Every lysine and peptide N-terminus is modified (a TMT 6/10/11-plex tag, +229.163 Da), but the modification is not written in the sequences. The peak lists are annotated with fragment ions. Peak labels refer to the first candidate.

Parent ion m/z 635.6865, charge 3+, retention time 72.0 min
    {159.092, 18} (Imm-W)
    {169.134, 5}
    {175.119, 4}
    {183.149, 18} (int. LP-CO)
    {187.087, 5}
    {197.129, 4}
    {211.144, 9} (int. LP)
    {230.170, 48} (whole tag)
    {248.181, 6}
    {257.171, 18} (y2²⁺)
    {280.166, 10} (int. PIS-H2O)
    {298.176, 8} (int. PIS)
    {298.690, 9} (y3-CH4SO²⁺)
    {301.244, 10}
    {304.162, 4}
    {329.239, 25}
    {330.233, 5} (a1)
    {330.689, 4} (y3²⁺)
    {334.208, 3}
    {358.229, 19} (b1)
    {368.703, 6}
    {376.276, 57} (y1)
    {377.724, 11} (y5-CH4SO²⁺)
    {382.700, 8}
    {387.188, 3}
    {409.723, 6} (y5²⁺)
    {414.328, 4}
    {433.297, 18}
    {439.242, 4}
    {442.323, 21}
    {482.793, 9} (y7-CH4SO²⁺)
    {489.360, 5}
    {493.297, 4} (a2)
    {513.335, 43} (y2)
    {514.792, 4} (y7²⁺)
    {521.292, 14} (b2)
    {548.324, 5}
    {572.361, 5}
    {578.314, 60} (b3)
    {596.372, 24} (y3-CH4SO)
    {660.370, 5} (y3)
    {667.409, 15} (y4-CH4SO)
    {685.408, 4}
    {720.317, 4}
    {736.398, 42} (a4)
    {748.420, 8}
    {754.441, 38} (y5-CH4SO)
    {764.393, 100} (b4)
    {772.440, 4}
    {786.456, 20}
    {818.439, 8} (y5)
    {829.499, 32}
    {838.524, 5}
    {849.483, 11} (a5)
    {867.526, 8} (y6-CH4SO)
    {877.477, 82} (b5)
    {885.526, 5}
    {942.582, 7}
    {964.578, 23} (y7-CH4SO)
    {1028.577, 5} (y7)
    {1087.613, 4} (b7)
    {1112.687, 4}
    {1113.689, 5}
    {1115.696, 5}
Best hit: QYGWLPISAM(+15.99)HK
Certainty: high, 99%
PTMs: oxidation on M10 | Molecular formula: C83[13C]8H139N19[15N]2O21S | Monoisotopic mass: 1904.0384 Da | Intensity explained: 75% | Protein's organism: Drosophila melanogaster

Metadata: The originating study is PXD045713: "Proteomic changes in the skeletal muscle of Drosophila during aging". In terms of species, the sample is from Drosophila melanogaster. Sample details: run type: fraction series; strain: w1118; material: thorax (skeletal muscle), male; mixed conditions: age 1 week and 8 weeks; fraction: 15. Protein digestion was performed with trypsin. The spectra come from Orbitrap Fusion, and fragmentation was by HCD.